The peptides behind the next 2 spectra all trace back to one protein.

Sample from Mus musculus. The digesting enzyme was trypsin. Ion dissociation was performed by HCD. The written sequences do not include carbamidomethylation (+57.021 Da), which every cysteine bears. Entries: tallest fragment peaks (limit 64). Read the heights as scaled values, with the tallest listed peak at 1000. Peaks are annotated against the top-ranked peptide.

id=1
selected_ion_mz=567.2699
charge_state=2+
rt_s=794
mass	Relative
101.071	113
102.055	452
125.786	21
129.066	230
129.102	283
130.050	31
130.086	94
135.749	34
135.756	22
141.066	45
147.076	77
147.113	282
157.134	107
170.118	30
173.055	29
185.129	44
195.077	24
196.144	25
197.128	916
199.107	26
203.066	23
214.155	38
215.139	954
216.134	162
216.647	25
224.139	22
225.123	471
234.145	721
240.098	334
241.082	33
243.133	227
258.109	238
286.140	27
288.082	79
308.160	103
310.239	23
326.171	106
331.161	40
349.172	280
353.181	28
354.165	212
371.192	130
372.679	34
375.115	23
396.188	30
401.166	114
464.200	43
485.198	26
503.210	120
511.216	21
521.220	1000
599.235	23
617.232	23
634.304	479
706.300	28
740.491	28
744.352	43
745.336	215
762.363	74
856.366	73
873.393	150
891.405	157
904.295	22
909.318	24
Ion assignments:
147.113: y1 +K
234.145: y2 +S
349.172: y3 +D
464.200: y4 +D
521.220: y5 +G
634.304: y6 +I
762.363: y7 +Q
891.405: y8 +E
243.133: b2 +EL
129.102: y1-H2O
130.086: y1-NH3
216.134: y2-H2O
331.161: y3-H2O
503.210: y5-H2O
744.352: y7-H2O
745.336: y7-NH3
372.679: y7-H2O++
873.393: y8-H2O
225.123: b2-H2O
354.165: b3-H2O
102.055: a1
215.139: a2
173.055: GD internal
203.066: DS internal
240.098: EQ-H2O internal
258.109: EQ internal
286.140: IGD internal
288.082: GDD internal
353.181: LEQ-H2O internal
371.192: LEQ internal
375.115: GDDS internal
401.166: IGDD internal
101.071: immonium Q
Proposed sequence: ELEQIGDDSK
Confidence: 99%

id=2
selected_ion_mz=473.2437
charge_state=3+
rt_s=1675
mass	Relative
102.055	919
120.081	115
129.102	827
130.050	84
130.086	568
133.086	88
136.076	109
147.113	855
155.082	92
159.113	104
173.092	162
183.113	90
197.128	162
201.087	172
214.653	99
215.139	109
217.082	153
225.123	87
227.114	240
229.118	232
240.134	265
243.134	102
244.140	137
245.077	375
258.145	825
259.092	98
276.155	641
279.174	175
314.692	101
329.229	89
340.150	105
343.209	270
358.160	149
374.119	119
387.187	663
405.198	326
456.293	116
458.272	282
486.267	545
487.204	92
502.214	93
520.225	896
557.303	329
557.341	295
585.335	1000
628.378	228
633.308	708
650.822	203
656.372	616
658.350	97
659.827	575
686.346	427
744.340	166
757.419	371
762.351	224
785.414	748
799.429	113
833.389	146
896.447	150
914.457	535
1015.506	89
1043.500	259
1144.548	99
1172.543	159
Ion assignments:
147.113: y1 +K
276.155: y2 +E
405.198: y3 +E
520.225: y4 +D
633.308: y5 +L
762.351: y6 +E
833.389: y7 +A
659.827: y11++
343.209: b3 +VSR
456.293: b4 +L
585.335: b5 +E
656.372: b6 +A
785.414: b7 +E
129.102: y1-H2O
130.086: y1-NH3
258.145: y2-H2O
387.187: y3-H2O
502.214: y4-H2O
744.340: y6-H2O
650.822: y11-H2O++
159.113: a2
557.341: a5
628.378: a6
757.419: a7
173.092: EA-CO internal
201.087: EA internal
215.139: LE-CO internal
217.082: DE-CO internal
225.123: LE-H2O internal
229.118: LD internal
243.134: LE internal
244.140: SR internal
245.077: DE internal
259.092: EE internal
340.150: ELD-H2O internal
358.160: ELD internal
374.119: DEE internal
486.267: SRLE internal
487.204: ELDE internal
102.055: immonium E
Proposed sequence: VSRLEAELDEEK
Confidence: 99%

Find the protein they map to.
Cingulin (Cgn, P59242).

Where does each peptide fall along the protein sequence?
ELEQIGDDSK (845-854), VSRLEAELDEEK (959-970).

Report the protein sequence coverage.
22 of 1191 residues (2%).